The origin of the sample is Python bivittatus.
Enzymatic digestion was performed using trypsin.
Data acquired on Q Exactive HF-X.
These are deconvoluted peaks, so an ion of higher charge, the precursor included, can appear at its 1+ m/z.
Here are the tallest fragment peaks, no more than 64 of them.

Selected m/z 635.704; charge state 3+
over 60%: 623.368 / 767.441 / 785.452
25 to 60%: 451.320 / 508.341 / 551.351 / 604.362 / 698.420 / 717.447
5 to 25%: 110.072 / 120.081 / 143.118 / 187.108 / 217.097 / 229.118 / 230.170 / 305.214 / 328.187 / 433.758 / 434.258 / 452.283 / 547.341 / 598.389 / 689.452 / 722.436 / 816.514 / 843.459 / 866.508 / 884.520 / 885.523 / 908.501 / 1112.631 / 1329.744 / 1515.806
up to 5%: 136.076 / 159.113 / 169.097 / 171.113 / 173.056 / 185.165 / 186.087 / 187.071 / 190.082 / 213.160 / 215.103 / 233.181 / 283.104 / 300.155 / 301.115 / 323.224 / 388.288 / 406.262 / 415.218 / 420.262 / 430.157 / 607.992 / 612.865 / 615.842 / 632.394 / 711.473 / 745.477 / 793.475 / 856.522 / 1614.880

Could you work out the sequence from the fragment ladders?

The 3+ precursor at m/z 635.704 corresponds to a neutral mass of 1904.090 Da.

From a start of water plus a proton (19.018), the y ions read from the C-terminal end:
y1 451.320: +432.302 = K(+304.21)
y2 508.341: +57.021 = G
y3 623.368: +115.027 = perhaps D
y4 722.436: +99.068 = V
y5 793.475: +71.039 = A
y6 908.501: +115.026 = D
Intact peptide (MH+) less the final y ion: 996.60 = an unassigned stretch

b ions in order from the N-terminus, measured from a proton (1.007):
b1 452.283: +451.276 = F with the terminal +304.21
b2 551.351: +99.068 = V
b3 698.420: +147.069 = F
b4 785.452: +87.032 = S
b5 884.520: +99.068 = V
b7 1112.631: +228.111 = a gap (could be D + L/I, or E + V, or M + P, in either order)

From b 884.520, y 908.501 and the neutral mass: 113.08 = L/I

Combined: (+304.21)-FVFSVLDAV[115.027 Da]GK(+304.21). These steps give only the mass of each gap. L stands for leucine or isoleucine, which have the same mass.

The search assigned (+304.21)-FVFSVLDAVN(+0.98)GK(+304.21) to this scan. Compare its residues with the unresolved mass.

115.027: N(+0.98), 115.027 by calculation
Its calculated mass is 1904.090 Da, and the precursor gives 1904.090.

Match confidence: very high
Identified fragments: 120.081 -> immonium F | 143.118 -> int. AV-28 | 159.113 -> int. SV-28 | 169.097 -> int. SV-18 | 171.113 -> int. AV | 173.056 -> int. N(+0.98)G | 185.165 -> int. VL-28 | 187.071 -> int. DA | 187.108 -> int. SV | 213.160 -> int. VL | 215.103 -> int. VN(+0.98) | 229.118 -> int. LD | 300.155 -> int. LDA | 305.214 -> cleaved tag | 328.187 -> int. VLD | 415.218 -> int. SVLD | 451.320 -> y1 | 452.283 -> b1 | 508.341 -> y2 | 551.351 -> b2 | 623.368 -> y3 | 698.420 -> b3 | 722.436 -> y4 | 767.441 -> b4-18 | 785.452 -> b4 | 793.475 -> y5 | 856.522 -> a5 | 866.508 -> b5-18 | 884.520 -> b5 | 908.501 -> y6 | 1112.631 -> b7